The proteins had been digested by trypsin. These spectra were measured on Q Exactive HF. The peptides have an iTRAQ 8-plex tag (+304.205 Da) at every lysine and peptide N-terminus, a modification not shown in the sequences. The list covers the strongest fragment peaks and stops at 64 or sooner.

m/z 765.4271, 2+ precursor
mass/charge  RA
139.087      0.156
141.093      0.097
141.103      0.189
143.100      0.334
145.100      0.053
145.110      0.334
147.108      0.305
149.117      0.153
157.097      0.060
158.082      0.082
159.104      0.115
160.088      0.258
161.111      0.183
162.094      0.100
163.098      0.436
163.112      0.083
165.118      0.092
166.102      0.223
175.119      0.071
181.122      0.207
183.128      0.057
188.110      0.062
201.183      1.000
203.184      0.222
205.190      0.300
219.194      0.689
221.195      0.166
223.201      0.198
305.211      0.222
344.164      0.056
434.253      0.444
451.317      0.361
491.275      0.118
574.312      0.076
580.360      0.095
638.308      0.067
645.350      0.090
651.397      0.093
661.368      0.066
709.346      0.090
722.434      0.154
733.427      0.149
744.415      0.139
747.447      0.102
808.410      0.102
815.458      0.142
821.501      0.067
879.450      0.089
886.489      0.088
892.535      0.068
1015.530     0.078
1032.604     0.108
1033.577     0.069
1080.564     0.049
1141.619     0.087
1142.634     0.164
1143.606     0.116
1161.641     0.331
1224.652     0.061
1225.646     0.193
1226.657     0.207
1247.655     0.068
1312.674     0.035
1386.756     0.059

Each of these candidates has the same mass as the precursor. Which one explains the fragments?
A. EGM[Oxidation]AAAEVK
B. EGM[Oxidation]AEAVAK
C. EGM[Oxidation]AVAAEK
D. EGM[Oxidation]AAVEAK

C
Series b and y, matched ions: 7 for A, 7 for B, 12 for C and 9 for D.

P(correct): 99%
Identified fragments: 305.211 (cleaved tag), 434.253 (b_1), 451.317 (y_1), 491.275 (b_2), 574.312 (b_3-CH4SO), 580.360 (y_2), 638.308 (b_3), 645.350 (b_4-CH4SO), 651.397 (y_3), 709.346 (b_4), 722.434 (y_4), 733.427 (p-CH4SO²⁺), 744.415 (b_5-CH4SO), 808.410 (b_5), 815.458 (b_6-CH4SO), 821.501 (y_5), 879.450 (b_6), 886.489 (b_7-CH4SO), 892.535 (y_6), 1015.530 (b_8-CH4SO)